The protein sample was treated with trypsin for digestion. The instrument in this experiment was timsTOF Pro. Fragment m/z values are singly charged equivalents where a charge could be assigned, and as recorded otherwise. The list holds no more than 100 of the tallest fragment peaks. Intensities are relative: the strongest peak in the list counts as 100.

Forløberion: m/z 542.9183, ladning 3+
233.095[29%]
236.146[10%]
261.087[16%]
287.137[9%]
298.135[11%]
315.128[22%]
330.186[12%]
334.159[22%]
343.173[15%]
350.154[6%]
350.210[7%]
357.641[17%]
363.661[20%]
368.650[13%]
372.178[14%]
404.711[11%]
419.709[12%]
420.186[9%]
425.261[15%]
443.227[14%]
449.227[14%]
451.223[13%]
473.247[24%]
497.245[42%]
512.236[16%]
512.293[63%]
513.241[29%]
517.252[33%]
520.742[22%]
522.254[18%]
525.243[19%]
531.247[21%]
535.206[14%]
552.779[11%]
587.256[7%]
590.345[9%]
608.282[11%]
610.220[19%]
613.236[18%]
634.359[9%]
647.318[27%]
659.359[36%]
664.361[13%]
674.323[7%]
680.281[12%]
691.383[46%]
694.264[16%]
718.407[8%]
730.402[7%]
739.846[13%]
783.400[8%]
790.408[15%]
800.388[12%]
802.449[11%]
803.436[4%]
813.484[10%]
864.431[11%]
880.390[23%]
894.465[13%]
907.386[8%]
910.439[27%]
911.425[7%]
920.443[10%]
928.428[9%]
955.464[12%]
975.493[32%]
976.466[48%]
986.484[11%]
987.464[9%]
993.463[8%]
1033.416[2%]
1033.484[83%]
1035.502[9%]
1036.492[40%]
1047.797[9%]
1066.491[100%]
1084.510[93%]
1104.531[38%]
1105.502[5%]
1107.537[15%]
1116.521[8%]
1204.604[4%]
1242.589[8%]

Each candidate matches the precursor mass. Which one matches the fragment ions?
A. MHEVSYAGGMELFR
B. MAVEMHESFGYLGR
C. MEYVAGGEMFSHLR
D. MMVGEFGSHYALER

MEYVAGGEMFSHLR, labeled C.

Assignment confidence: confident, 99%
Peaks accounted for:
| m/z | ion |
|---|---|
| 233.095 | a2 |
| 261.087 | b2 |
| 315.128 | internal-AGGE |
| 330.186 | y5++ |
| 425.261 | y3 |
| 451.223 | y7-H2O++ |
| 512.293 | y4 |
| 517.252 | y9++ |
| 659.359 | y5 |
| 739.846 | y13-NH3++ |
| 790.408 | y6 |
| 976.466 | y8 |
| 1033.484 | y9 |
| 1104.531 | y10 |